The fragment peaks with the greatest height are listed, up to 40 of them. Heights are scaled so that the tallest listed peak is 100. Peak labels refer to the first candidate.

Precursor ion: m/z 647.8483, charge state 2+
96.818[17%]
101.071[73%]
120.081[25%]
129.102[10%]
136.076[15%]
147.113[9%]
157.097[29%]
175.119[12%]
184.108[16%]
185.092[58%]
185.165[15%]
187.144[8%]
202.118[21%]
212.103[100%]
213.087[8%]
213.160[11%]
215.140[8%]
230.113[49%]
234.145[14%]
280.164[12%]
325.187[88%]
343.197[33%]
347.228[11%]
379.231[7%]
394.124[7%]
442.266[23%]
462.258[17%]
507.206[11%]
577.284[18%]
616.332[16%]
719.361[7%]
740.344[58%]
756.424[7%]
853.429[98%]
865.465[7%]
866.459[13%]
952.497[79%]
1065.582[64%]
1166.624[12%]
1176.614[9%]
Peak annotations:
m/z 147.113: y(1)
m/z 234.145: y(2)
m/z 347.228: y(3)
m/z 462.258: y(4)
m/z 577.284: y(5)
m/z 740.344: y(6)
m/z 853.429: y(7)
m/z 952.497: y(8)
m/z 1065.582: y(9)
m/z 1166.624: y(10)
m/z 230.113: b(2)
m/z 343.197: b(3)
m/z 442.266: b(4)
m/z 129.102: y(1)-18
m/z 212.103: b(2)-18
m/z 325.187: b(3)-18
m/z 101.071: a(1)
m/z 202.118: a(2)
m/z 185.165: internal LV-28
m/z 187.144: internal TL-28
m/z 213.160: internal LV
m/z 215.140: internal TL
m/z 394.124: internal YDD
m/z 507.206: internal IYDD
m/z 136.076: imm Y
Proposed sequence: (cam)-ATLVIYDDLSK
Match confidence: fairly confident, 85%
Could also be: another sequence or form (doubtful, 15%)
Modified residues: carbamidomethylation on the N-terminus | Calculated mass: 1293.6816 Da | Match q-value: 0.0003 | Residues the ladder does not order: none

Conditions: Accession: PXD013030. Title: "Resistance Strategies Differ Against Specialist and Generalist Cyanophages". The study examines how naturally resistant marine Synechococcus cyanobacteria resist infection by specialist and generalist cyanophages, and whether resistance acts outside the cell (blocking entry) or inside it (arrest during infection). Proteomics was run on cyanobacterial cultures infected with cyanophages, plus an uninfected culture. Conditions of this sample: organism: Synechococcus; treatment: uninfected. Protease for the digest: trypsin. Recorded with HCD fragmentation (instrument: Q Exactive).